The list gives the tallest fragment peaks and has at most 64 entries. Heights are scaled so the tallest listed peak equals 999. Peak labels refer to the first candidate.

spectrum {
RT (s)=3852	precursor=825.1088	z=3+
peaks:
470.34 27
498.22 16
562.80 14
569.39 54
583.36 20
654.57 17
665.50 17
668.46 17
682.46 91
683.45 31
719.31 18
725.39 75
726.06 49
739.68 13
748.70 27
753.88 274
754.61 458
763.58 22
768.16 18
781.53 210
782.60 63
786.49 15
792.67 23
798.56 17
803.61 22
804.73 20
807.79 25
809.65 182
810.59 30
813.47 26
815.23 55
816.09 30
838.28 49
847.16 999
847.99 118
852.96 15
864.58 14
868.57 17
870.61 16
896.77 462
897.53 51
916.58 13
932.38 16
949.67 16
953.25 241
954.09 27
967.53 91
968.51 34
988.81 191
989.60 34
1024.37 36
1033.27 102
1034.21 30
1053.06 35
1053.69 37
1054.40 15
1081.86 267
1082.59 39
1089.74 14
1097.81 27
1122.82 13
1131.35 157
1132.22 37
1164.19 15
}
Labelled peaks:
mz,ion
569.39,b6
682.46,b7
683.45,b7 isotope
725.39,y13²⁺
753.88,y14²⁺
763.58,b8-H2O
781.53,b8
782.60,b8 isotope
803.61,y7
809.65,y15-H2O²⁺
847.16,y16²⁺
896.77,y17²⁺
953.25,y18²⁺
967.53,b10
968.51,b10 isotope
988.81,y19²⁺
1053.06,y20²⁺
1053.69,y9
1081.86,y21²⁺
1131.35,y22²⁺
Assignment: VLVGEALVGEGPEVAHIDLVM(+15.99)GPR (0.99)
Elemental formula: C109H181N29O34S; Monoisotopic mass: 2472.3046 Da; Precursor error: -0.0 ppm; Matched intensity: 68%; Backbone bonds with an ion: 11 of 23; Measured neutral mass: 2472.305 Da; Order not shown by the fragments: V1-L2, G9-E10, P12-A15, H16-I17, D18-R24

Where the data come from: Conditions of this sample: run type: fraction series; organism: Methanosaeta and Candidatus Velamenicoccus archaeovorus (enrichment culture); material: cells; medium: methanogenic medium with limonene as carbon source; fraction: gel slice 10. Peptides were generated by digestion with trypsin. MS2 spectra: CID, acquired on LTQ Orbitrap Velos. Fragment masses are of low resolution, good to about 0.5 m/z.